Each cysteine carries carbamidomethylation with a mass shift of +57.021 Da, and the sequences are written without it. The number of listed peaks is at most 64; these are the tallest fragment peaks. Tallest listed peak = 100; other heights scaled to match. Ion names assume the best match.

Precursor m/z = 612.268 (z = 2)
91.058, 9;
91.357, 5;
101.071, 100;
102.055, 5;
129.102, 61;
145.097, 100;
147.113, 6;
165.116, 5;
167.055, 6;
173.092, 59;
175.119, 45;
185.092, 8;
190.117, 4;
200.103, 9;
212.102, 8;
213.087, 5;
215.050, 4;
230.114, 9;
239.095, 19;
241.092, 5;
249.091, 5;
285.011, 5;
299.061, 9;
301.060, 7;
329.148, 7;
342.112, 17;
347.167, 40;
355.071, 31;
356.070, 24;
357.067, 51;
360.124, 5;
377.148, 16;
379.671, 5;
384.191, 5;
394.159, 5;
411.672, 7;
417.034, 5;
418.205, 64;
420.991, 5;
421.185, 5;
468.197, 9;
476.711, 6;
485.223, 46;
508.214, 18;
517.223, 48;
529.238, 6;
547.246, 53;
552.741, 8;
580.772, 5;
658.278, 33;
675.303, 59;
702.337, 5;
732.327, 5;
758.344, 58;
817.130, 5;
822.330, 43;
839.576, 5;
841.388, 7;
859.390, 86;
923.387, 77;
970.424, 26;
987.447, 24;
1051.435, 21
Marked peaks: 175.119 -> y1 +R, 347.167 -> y3 +GD, 418.205 -> y4 +A, 547.246 -> y5 +E, 675.303 -> y6 +Q, 822.330 -> y7 +M(+15.99), 411.672 -> y7++, 923.387 -> y8 +T, 1051.435 -> y9 +Q, 173.092 -> b2 +TA, 529.238 -> y5-H2O, 658.278 -> y6-NH3, 329.148 -> y6-H2O++, 758.344 -> y7-CH4SO, 859.390 -> y8-CH4SO, 987.447 -> y9-CH4SO, 517.223 -> y9-H2O++, 552.741 -> y10-H2O++, 384.191 -> b4-H2O, 145.097 -> a2, 200.103 -> internal AQ, 212.102 -> internal QT-H2O, 230.114 -> internal QT, 249.091 -> internal TM(+15.99), 377.148 -> internal QTM(+15.99), 101.071 -> immonium Q, 102.055 -> immonium E
Putative peptide: TAQTM(+15.99)QEAGDR
Probability: 99%
Next best: none in contention
Modifications: oxidation on M5
Intensity explained: 69%
Bonds covered: 8 of 10
Protein match: CARP (MEDL_64383, A0A8S3V3S3)
Location: 446-456
Taxon: Mytilus edulis
Order not fixed by the main ion series: T1-A2, G9-D10

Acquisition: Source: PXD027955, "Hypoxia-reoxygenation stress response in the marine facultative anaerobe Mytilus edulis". Source species: Mytilus edulis. Recorded for this sample: material: digestive gland mitochondria; extract: phosphoprotein enrichment; treatment: hypoxia-reoxygenation (10 min anoxia, 15 min reoxygenation). Digestion protease: trypsin. What were the spectra measured on? Q Exactive.